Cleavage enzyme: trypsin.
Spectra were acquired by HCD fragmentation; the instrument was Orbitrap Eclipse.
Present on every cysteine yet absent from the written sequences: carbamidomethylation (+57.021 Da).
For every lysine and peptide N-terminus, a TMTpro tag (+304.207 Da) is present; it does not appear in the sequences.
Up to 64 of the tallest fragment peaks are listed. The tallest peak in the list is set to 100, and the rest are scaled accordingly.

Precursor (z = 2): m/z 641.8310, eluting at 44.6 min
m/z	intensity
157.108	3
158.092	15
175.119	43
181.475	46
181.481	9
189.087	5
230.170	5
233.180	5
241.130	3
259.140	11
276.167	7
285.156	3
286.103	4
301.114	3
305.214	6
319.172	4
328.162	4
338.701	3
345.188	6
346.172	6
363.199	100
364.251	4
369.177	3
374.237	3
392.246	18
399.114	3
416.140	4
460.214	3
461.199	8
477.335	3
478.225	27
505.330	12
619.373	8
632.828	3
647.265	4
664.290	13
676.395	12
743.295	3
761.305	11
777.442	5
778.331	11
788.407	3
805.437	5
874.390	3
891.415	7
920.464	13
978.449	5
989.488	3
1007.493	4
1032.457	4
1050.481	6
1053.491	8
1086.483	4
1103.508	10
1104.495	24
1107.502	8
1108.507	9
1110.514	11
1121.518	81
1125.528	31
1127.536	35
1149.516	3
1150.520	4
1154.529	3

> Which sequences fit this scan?
SLNGEDSTR, probability 99%

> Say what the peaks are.
y1-H2O 157.108 | y1-NH3 158.092 | y1 175.119 | int(ST) 189.087 | y2-NH3 259.140 | y2 276.167 | int(LNG) 285.156 | int(NGE) 301.114 | tag ion 305.214 | y3-H2O 345.188 | y3-NH3 346.172 | y3 363.199 | a1 364.251 | b1 392.246 | int(NGED) 416.140 | y4-H2O 460.214 | y4-NH3 461.199 | a2 477.335 | y4 478.225 | b2 505.330 | b3 619.373 | precursor-H2O++ 632.828 | y6-NH3 647.265 | y6 664.290 | b4 676.395 | y7-NH3 761.305 | a5 777.442 | y7 778.331 | b5-NH3 788.407 | b5 805.437 | y8-NH3 874.390 | y8 891.415 | b6 920.464 | b7-H2O 989.488 | b7 1007.493

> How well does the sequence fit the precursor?
The calculated value is m/z 641.8316, and the resulting error is -0.9 ppm.

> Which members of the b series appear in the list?
b1, b2, b3, b4, b5, b6 and b7.

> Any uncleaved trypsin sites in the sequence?
None.